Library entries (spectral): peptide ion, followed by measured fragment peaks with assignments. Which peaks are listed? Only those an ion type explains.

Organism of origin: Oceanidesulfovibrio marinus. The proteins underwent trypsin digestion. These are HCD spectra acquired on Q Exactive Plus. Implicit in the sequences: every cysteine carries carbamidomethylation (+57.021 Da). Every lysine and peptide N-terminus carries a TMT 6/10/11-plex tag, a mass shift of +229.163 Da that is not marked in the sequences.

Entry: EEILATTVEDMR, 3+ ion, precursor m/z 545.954
155.0811 37 internal-AT-H2O
158.0921 43 y1-NH3
173.0917 38 internal-AT
173.1281 135 internal-TV-CO
175.1074 48 internal-TT-CO
175.1186 188 y1
185.0917 117 internal-TT-H2O
201.1234 107 internal-TV
203.1023 50 internal-TT
230.1700 86 intact tag
289.1320 48 y2-NH3
306.1587 999 y2
359.2119 60 b1
421.1855 103 y3
488.2547 508 b2
532.2180 41 y4-H2O
550.2282 380 y4
573.3447 89 a3
601.3386 877 b3
649.2973 286 y5
686.4265 40 a4
714.4224 581 b4
750.3444 232 y6
785.4600 254 b5
851.3917 150 y7
868.4941 72 b6-H2O
904.4178 77 y8-H2O
922.4288 93 y8
Assignment confidence: 0.99

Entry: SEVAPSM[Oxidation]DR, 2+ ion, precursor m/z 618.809
158.0921 22 y1-NH3
175.1188 143 y1
230.1696 60 intact tag
290.1456 11 y2
317.2014 20 b1
446.2437 31 b2
517.3165 29 a3
545.3134 28 b3
586.8084 999 parent-CH4SO(2+)
609.8035 29 parent-H2O(2+)
616.3499 88 b4
621.2605 13 y5
727.3719 17 y7-CH4SO
856.4160 11 y8-CH4SO
998.4968 29 b8-CH4SO
Assignment confidence: 0.99